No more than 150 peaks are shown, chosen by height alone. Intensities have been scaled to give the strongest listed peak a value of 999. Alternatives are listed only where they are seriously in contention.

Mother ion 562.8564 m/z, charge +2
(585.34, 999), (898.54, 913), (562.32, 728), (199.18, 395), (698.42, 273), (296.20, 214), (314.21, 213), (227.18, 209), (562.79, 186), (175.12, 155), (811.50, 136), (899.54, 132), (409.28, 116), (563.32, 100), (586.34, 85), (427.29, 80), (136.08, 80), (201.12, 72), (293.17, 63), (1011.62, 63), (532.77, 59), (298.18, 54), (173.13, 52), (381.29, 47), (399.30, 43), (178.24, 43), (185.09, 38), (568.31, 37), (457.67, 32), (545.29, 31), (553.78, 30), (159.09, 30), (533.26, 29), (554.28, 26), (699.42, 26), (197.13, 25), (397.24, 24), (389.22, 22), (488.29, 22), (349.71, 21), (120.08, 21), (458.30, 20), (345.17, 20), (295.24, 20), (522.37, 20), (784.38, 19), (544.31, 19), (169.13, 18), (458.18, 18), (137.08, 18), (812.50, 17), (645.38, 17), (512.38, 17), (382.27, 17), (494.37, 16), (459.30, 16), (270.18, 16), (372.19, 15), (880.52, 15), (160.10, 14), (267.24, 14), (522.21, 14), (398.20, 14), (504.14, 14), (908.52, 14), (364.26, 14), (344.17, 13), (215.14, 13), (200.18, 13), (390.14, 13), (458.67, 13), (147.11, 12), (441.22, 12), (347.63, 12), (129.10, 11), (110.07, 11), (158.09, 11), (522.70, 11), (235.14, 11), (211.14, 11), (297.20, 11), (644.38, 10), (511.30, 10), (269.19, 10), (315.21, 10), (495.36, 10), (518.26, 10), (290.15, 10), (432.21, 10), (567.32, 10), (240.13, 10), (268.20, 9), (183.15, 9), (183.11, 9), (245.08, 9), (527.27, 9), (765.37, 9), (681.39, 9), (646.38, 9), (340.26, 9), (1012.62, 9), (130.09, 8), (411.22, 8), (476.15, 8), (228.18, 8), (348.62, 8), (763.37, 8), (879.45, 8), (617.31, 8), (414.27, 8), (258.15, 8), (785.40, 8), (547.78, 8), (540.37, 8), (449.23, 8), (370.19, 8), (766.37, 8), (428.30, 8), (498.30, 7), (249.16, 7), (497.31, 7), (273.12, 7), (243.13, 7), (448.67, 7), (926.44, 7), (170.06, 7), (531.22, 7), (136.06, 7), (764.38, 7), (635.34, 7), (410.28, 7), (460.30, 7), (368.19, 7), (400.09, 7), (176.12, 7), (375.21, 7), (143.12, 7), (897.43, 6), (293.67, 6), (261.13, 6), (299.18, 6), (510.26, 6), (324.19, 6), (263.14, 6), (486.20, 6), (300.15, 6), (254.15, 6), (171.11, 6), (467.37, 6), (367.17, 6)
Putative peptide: LLSLLPVVDR
P(correct): 0.99
Lower-ranked matches: -
PTMs: none
Calculated mass: 1123.6965 Da
Measured neutral mass: 1123.698 Da
Assigned peaks: y_1+ 175.12, y_2+ 290.15, y_4+ 488.29, y_5+ 585.34, y_5++ 293.17, y_6+ 698.42, y_6++ 349.71, y_7+ 811.50, y_8+ 898.54, y_9+ 1011.62, b_2+ 227.18, b_3+ 314.21, b_4+ 427.29, b_5+ 540.37, y_1-NH3+ 158.09, y_2-NH3+ 273.12, y_3-NH3+ 372.19, y_5-H2O+ 567.32, y_5-NH3+ 568.31, y_6-NH3+ 681.39, y_8-H2O+ 880.52, y_9-H2O++ 497.31, b_3-H2O+ 296.20, b_4-H2O+ 409.28, b_5-H2O+ 522.37, a_2+ 199.18, a_4+ 399.30, a_5+ 512.38, int PV-CO 169.13, int LS-CO 173.13, int LS-H2O 183.11, int LP-CO 183.15, int PV 197.13, int LS 201.12, int LP 211.14, int PVVD 411.22, y_1+ 13C 176.12, a_2+ 13C 200.18, b_2+ 13C 228.18, y_5++ 13C 293.67, b_3-H2O+ 13C 297.20, b_3+ 13C 315.21, b_4-H2O+ 13C 410.28, y_5+ 13C 586.34, y_6+ 13C 699.42, y_7+ 13C 812.50, y_8+ 13C 899.54, y_9+ 13C 1012.62

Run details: Organism(s): Moorella thermoacetica ATCC 39073. The sample: strain: ATCC 39073. Protease for the digest: trypsin. Fragment spectra were generated by HCD and measured on Orbitrap Fusion Lumos.